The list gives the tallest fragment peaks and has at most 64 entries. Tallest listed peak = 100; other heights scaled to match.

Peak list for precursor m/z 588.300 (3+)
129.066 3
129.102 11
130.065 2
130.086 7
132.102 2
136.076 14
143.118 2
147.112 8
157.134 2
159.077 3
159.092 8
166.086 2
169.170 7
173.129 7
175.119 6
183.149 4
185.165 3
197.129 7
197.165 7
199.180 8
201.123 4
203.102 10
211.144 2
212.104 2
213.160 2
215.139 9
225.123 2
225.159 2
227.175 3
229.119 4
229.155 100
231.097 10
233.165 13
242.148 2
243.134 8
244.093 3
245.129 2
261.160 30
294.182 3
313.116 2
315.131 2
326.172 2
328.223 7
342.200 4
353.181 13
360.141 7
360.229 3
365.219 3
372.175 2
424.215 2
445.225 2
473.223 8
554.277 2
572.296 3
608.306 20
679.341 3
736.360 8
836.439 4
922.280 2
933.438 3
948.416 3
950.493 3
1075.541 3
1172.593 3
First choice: TEELVLLDNGAGADAFK (prob. 99%)
Modified residues: none; Formula: C77H123N19O28; Monoisotopic mass: 1761.8785 Da; Matched intensity: 27%; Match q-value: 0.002
Labelled peaks:
y1 147.112
y2 294.182
y3 365.219
y6 608.306
y7 679.341
y8 736.360
b2 231.097
b3 360.141
b4 473.223
b5 572.296
y1-H2O 129.102
y1-NH3 130.086
y10-NH3 948.416
b5-H2O 554.277
a2 203.102
GAD internal 244.093
AGAD internal 315.131
ELV internal 342.200
EEL internal 372.175

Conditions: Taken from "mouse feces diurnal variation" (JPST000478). The sample was taken from Mus musculus. Peptides were generated by digestion with trypsin. Data acquired on Q Exactive.